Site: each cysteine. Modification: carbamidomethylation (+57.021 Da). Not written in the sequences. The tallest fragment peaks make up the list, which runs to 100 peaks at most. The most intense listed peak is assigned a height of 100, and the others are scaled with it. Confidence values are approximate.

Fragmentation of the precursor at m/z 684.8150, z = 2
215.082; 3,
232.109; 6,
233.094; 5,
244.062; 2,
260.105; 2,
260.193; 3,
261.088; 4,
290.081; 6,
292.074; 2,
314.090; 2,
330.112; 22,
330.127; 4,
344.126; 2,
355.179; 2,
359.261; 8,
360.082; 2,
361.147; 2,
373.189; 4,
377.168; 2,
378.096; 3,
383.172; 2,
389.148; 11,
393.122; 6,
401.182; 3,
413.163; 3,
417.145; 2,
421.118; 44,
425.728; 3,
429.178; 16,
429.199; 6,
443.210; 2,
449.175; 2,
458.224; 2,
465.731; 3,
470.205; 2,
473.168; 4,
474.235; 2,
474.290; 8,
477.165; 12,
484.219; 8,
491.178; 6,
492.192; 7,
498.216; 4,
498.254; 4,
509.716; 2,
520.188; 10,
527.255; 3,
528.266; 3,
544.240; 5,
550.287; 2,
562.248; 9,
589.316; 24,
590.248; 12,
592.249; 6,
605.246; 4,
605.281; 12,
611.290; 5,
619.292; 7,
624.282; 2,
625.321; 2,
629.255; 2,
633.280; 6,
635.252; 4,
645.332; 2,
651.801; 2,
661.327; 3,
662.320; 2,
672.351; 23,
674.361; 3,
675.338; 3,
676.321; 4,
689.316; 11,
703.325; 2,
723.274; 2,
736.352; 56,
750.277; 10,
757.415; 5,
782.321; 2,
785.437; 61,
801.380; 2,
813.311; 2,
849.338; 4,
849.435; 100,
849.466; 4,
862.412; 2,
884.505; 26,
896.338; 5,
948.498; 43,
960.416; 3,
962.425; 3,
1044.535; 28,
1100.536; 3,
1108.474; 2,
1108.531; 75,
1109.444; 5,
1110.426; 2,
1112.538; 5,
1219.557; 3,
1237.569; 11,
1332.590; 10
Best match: MECVLM[+15.9949]DDVIK
Probability correct: 99%
Next best: none
Formula: C56H97N13O20S3 | Calculated monoisotopic mass: 1367.6135 Da | Mass error: +1.4 ppm | Share of listed intensity explained: 69% | Order not shown by the fragments: I10-K11
Ion assignments:
232.109: internal CV-CO
233.094: a2
260.105: internal CV
260.193: y2
261.088: b2
290.081: internal EC
330.127: internal DDV
359.261: y3
373.189: internal CVL
378.096: internal M[+15.9949]DD
389.148: internal ECV
393.122: a3
421.118: b3
443.210: internal DDVI
474.290: y4
477.165: internal M[+15.9949]DDV
491.178: internal LM[+15.9949]DD
492.192: a4
520.188: b4
589.316: y5
619.292: y10^2+
633.280: b5
672.351: y6-CH4SO
736.352: y6
785.437: y7-CH4SO
849.435: y7
884.505: y8-CH4SO
948.498: y8
1044.535: y9-CH4SO
1108.531: y9
1109.444: b9
1219.557: y10-H2O
1237.569: y10

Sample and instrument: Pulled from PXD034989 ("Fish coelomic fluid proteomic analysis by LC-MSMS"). Peptides were generated by digestion with trypsin. Acquisition was done on timsTOF Pro.